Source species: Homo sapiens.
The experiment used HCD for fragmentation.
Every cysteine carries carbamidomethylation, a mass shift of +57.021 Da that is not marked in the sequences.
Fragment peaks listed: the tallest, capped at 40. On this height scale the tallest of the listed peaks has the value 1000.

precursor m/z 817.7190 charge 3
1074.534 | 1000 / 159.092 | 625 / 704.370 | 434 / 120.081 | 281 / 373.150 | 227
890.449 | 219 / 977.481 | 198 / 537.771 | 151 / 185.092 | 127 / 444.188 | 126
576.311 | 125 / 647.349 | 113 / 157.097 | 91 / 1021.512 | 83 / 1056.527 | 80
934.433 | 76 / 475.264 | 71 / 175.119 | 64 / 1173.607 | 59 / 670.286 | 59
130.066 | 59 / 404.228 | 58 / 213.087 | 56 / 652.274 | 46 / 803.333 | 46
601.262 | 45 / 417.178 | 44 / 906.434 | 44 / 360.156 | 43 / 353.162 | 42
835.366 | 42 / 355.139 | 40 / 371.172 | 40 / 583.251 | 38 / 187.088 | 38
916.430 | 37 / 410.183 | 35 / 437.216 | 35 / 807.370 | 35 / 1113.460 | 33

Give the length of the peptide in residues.
Residues: 24.

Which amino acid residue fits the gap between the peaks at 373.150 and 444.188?
The interval measures 71.038 and matches alanine (A), residue mass 71.037.

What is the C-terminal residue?
Residue: arginine (R).

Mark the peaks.
ion	m/z
y1 +R	175.119
y4 +TGA	404.228
y5 +A	475.264
y6 +T	576.311
y7 +A	647.349
y8 +G	704.370
y9 +W	890.449
y10 +S	977.481
y11 +P	1074.534
y11++	537.771
y12 +V	1173.607
b3 +ADW	373.150
b4 +A	444.188
b7 +PDF	803.333
y9-NH3++	437.216
y11-H2O	1056.527
b3-H2O	355.139
b11-H2O	1113.460
int(PS-CO)	157.097
int(PS)	185.092
int(PD)	213.087
int(PSW-H2O)	353.162
int(PDF)	360.156
int(PSW)	371.172
int(PDFG)	417.178
int(PDFGPS)	601.262
immonium F	120.081
immonium W	159.092

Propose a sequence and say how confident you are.
ADWAPDFGPSSFVPSWGATATGAR
Reliability: almost certain, 99%

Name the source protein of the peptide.
Formimidoyltransferase-cyclodeaminase (FTCD, O95954), residues 156 to 179.

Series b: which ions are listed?
b3, b4 and b7.

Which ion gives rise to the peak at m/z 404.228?
Ion: y4. m/z: 404.228. Corresponds to the last 4 residues (TGAR), charge 1+.